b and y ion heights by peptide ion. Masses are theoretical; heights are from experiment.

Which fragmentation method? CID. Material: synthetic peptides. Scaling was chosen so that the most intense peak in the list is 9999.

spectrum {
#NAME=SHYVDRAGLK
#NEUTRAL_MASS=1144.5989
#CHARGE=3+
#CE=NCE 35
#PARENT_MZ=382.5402
#mz  int  label
113.053  1  b(2)^2
147.113  536  y(1)
159.113  1  y(3)^2
225.098  3840  b(2)
244.119  3  b(4)^2
260.197  43  y(2)
272.682  1391  y(5)^2
317.218  103  y(3)
330.195  160  y(6)^2
379.683  7  b(6)^2
379.730  7  y(7)^2
388.162  410  b(3)
388.255  410  y(4)
415.201  84  b(7)^2
443.712  1477  b(8)^2
461.261  9999  y(8)^2
487.230  655  b(4)
500.254  1913  b(9)^2
529.791  412  y(9)^2
544.357  172  y(5)
602.257  356  b(5)
659.383  464  y(6)
758.358  95  b(6)
758.452  95  y(7)
829.395  1  b(7)
886.417  193  b(8)
921.515  5  y(8)
}

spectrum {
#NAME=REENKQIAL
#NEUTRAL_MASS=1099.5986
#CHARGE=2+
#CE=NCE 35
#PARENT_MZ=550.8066
#mz  int  label
203.139  640  y(2)
265.122  7  b(4)^2
286.151  714  b(2)
316.223  700  y(3)
329.169  1184  b(5)^2
393.199  1882  b(6)^2
408.235  73  y(7)^2
415.194  2573  b(3)
444.282  484  y(4)
449.741  9999  b(7)^2
472.756  169  y(8)^2
485.259  8774  b(8)^2
529.237  4235  b(4)
572.377  304  y(5)
657.331  5995  b(5)
686.420  804  y(6)
785.390  3706  b(6)
815.462  125  y(7)
898.474  1120  b(7)
944.505  115  y(8)
969.511  121  b(8)
}

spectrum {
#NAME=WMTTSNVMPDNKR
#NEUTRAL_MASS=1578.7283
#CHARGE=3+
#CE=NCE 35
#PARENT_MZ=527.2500
#mz  int  label
152.111  8  y(2)^2
175.119  122  y(1)
209.132  57  y(3)^2
266.646  29  y(4)^2
303.214  24  y(2)
315.172  1211  y(5)^2
318.127  738  b(2)
380.692  584  y(6)^2
417.257  227  y(3)
419.175  200  b(3)
430.226  289  y(7)^2
487.248  352  y(8)^2
530.764  59  y(9)^2
532.284  30  y(4)
581.288  1090  y(10)^2
629.337  1122  y(5)
631.812  9999  y(11)^2
697.332  2458  y(12)^2
703.316  83  b(12)^2
721.297  120  b(6)
760.377  107  y(6)
820.366  255  b(7)
859.445  24  y(7)
951.406  23  b(8)
973.488  13  y(8)
1060.520  4  y(9)
1163.486  6  b(10)
}

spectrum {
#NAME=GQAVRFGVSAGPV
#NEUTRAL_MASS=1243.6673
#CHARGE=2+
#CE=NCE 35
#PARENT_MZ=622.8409
#mz  int  label
186.087  256  b(2)
215.139  3781  y(2)
257.124  836  b(3)
272.160  4231  y(3)
330.185  23  b(6)^2
343.198  1008  y(4)
356.193  482  b(4)
430.230  4946  y(5)
445.248  20  y(9)^2
451.746  35  b(9)^2
487.264  150  b(10)^2
494.782  74  y(10)^2
512.294  3020  b(5)
515.775  709  b(11)^2
529.298  1041  y(6)
530.301  843  y(11)^2
564.301  1921  b(12)^2
586.320  1092  y(7)
659.362  1633  b(6)
716.384  1352  b(7)
733.388  2668  y(8)
815.452  9999  b(8)
889.489  2820  y(9)
902.484  3134  b(9)
973.521  8637  b(10)
988.557  1285  y(10)
1030.543  7250  b(11)
1059.595  1680  y(11)
1127.596  28  b(12)
}

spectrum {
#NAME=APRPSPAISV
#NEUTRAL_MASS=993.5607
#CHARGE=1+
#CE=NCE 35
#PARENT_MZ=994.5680
#mz  int  label
318.202  87  y(3)
325.198  1730  b(3)
389.239  19  y(4)
422.251  208  b(4)
486.292  2147  y(5)
509.283  984  b(5)
573.324  35  y(6)
606.336  342  b(6)
670.377  2505  y(7)
677.373  1321  b(7)
790.457  1528  b(8)
826.478  9999  y(8)
877.489  3147  b(9)
923.531  626  y(9)
}

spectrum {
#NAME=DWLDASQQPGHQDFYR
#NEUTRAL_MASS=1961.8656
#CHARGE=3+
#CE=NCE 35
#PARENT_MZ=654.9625
#mz  int  label
243.129  8  y(3)^2
300.642  28  y(4)^2
302.114  2040  b(2)
338.182  13  y(2)
415.198  707  b(3)
433.201  110  y(6)^2
461.712  93  y(7)^2
485.251  106  y(3)
510.238  1557  y(8)^2
530.225  401  b(4)
574.268  471  y(9)^2
600.278  59  y(4)
601.262  641  b(5)
618.276  63  b(11)^2
638.297  773  y(10)^2
681.813  2275  y(11)^2
682.305  2275  b(12)^2
688.294  205  b(6)
717.331  2044  y(12)^2
728.336  62  y(5)
739.818  35  b(13)^2
774.845  7626  y(13)^2
813.353  31  b(14)^2
816.352  147  b(7)
831.387  9999  y(14)^2
865.395  30  y(6)
894.884  15  b(15)^2
922.417  6  y(7)
924.427  8  y(15)^2
944.411  370  b(8)
1019.469  135  y(8)
1041.464  35  b(9)
1098.485  10  b(10)
1147.528  11  y(9)
1362.619  1  y(11)
1363.603  1  b(12)
}

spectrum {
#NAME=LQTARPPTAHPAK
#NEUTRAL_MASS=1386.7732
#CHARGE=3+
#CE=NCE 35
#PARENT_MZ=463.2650
#mz  int  label
147.113  63  y(1)
158.105  4  y(3)^2
218.150  3  y(2)
242.150  2241  b(2)
262.153  15  y(5)^2
285.672  53  b(5)^2
315.203  209  y(3)
334.198  30  b(6)^2
343.198  243  b(3)
361.203  30  y(7)^2
382.724  43  b(7)^2
409.730  107  y(8)^2
414.235  402  b(4)
487.780  153  y(9)^2
523.299  936  y(5)
537.296  208  b(10)^2
570.336  50  b(5)
573.823  9999  y(11)^2
621.341  532  b(12)^2
624.346  60  y(6)
637.852  680  y(12)^2
667.389  12  b(6)
721.399  20  y(7)
764.441  2  b(7)
818.452  68  y(8)
936.526  3  b(9)
}

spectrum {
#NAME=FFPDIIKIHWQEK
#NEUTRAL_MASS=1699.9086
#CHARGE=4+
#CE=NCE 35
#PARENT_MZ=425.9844
#mz  int  label
147.113  310  y(1)
243.122  392  y(5)^3
276.155  124  y(2)
280.817  25  y(6)^3
295.144  7265  b(2)
323.515  137  y(7)^3
361.210  386  y(8)^3
364.180  848  y(5)^2
371.215  599  b(9)^3
392.197  380  b(3)
398.905  6191  y(9)^3
404.214  1368  y(3)
420.722  674  y(6)^2
431.247  40  b(7)^2
433.241  82  b(10)^3
437.247  377  y(10)^3
484.769  2129  y(7)^2
487.789  88  b(8)^2
507.224  559  b(4)
518.621  5971  y(12)^3
518.942  9999  b(12)^3
541.311  2027  y(8)^2
556.319  509  b(9)^2
590.293  9740  y(4)
597.853  2932  y(9)^2
620.308  188  b(5)
649.358  19  b(10)^2
655.367  3308  y(10)^2
703.893  543  y(11)^2
727.352  173  y(5)
733.392  39  b(6)
777.427  14  y(12)^2
840.436  58  y(6)
968.531  11  y(7)
974.571  14  b(8)
}